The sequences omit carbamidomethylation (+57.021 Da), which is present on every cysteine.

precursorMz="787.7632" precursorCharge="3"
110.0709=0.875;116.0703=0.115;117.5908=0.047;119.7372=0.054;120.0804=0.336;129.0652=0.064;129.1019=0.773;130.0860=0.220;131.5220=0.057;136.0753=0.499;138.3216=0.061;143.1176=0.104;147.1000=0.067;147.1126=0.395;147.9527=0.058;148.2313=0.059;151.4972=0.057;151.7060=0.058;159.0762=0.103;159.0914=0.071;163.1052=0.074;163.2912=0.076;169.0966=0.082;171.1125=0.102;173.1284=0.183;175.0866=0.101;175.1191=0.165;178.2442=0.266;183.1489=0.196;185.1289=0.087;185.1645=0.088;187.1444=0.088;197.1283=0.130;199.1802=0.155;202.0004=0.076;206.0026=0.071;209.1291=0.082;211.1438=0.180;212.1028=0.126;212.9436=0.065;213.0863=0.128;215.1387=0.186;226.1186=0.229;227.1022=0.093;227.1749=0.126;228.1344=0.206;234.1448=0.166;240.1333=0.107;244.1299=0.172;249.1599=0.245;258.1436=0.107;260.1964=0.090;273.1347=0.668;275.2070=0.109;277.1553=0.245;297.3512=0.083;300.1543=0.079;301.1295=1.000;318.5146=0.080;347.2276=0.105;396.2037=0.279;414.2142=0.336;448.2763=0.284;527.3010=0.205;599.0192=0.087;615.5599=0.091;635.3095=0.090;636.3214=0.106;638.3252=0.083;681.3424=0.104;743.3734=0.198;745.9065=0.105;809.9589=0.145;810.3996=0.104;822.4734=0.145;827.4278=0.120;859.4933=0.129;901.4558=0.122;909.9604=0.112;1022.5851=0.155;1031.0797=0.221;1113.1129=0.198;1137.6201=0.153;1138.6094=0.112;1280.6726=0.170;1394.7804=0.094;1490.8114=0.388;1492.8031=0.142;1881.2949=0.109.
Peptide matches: {"HYIITDKPLE(me)DSLNFLTSIK": 0.90}
Modified residues: methylation on E10; Mass error: +2.1 ppm; Share of listed intensity explained: 64%; Cleavages seen: 14 of 19; Precursor neutral mass: 2360.268 Da; Stretches of unproven order: H1-Y2, T5-D6, P8-L9, S12-L13, F15-L16
Annotation:
y1	147.1126
y2	260.1964
y3	347.2276
y4	448.2763
y7	822.4734
y9	1022.5851
y10	1137.6201
y11	1280.6726
y13	1490.8114
y13²⁺	745.9065
y14²⁺	809.9589
y18²⁺	1031.0797
b2	301.1295
b3	414.2142
b4	527.3010
b6	743.3734
b14²⁺	827.4278
y1-H2O	129.1019
y1-NH3	130.0860
b3-H2O	396.2037
a2	273.1347
internal PL-CO	183.1489
internal IT-CO	187.1444
internal IT-H2O	197.1283
internal II-CO	199.1802
internal PL	211.1438
internal IT	215.1387
internal II	227.1749
internal LN	228.1344
internal DK	244.1299
internal YI-CO	249.1599
internal YI	277.1553
imm. H	110.0709
imm. F	120.0804
imm. Y	136.0753

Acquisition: The sample was prepared from Prevotella intermedia ATCC 25611 = DSM 20706. Proteolysis: trypsin. The experiment used Orbitrap Fusion Lumos as its mass spectrometer.